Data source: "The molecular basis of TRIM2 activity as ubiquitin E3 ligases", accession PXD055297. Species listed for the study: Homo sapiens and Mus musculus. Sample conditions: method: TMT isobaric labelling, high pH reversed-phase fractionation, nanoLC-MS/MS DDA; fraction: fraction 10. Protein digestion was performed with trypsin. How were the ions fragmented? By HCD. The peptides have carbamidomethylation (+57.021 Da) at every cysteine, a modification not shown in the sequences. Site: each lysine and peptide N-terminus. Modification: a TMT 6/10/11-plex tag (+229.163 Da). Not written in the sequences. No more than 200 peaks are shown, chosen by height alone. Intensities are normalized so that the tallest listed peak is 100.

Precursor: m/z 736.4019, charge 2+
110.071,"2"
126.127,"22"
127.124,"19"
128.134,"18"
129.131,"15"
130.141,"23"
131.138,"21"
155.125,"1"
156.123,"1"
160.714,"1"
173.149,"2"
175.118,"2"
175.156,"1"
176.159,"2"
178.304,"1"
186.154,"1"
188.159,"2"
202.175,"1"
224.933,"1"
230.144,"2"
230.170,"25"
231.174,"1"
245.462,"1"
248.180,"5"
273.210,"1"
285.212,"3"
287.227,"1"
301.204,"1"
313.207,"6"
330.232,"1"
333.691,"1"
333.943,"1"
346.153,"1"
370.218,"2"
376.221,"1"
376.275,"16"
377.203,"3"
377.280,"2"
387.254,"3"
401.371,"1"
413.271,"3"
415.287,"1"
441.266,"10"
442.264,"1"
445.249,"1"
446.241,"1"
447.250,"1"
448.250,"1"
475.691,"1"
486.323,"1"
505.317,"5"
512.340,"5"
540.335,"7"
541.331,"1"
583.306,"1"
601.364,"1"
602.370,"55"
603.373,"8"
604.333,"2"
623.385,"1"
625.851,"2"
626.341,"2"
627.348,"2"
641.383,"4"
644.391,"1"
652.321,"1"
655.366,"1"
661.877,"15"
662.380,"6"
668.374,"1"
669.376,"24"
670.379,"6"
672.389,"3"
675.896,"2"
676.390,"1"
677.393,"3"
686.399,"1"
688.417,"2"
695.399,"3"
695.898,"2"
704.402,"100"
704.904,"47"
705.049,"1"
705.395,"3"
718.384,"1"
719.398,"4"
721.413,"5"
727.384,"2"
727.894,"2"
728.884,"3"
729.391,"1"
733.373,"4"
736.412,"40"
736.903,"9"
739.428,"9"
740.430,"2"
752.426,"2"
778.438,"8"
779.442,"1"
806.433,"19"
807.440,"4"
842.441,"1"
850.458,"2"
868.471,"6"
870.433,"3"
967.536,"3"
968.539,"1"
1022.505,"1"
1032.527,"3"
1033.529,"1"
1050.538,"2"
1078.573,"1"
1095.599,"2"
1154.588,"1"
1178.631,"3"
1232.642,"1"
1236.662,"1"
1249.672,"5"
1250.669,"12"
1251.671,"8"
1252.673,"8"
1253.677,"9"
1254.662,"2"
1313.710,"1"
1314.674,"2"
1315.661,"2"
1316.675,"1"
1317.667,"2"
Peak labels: 376.28 -> y1 | 505.32 -> y2 | 602.37 -> y3 | 739.43 -> y4 | 370.22 -> y4++ | 868.47 -> y5 | 967.54 -> y6 | 1095.60 -> y7 | 377.20 -> b1 | 604.33 -> b3 | 733.37 -> b4 | 870.43 -> b5 | 721.41 -> y4-H2O | 850.46 -> y5-H2O | 1078.57 -> y7-NH3 | 441.27 -> b2-CH4SO | 540.34 -> b3-CH4SO | 669.38 -> b4-CH4SO | 806.43 -> b5-CH4SO | 1032.53 -> b7-CH4SO | 842.44 -> a5 | 704.40 -> precursor-CH4SO++ | 110.07 -> immonium H | 230.17 -> intact tag | 126.13 -> tag reporter | 127.12 -> tag reporter | 128.13 -> tag reporter | 129.13 -> tag reporter | 130.14 -> tag reporter | 131.14 -> tag reporter | 231.17 -> intact tag isotope | 377.28 -> y1 isotope | 603.37 -> y3 isotope | 670.38 -> b4-CH4SO isotope | 704.90 -> precursor-CH4SO++ isotope | 740.43 -> y4 isotope | 807.44 -> b5-CH4SO isotope | 968.54 -> y6 isotope | 1033.53 -> b7-CH4SO isotope
Best candidate: M(ox)QVEHPEK
Confidence: near certain
Modified residues: oxidation on M1 | Elemental formula: C58[13C]8H108N14[15N]2O19S | Monoisotopic mass: 1470.7906 Da | Precursor mass error: -0.9 ppm | Share of listed intensity explained: 67%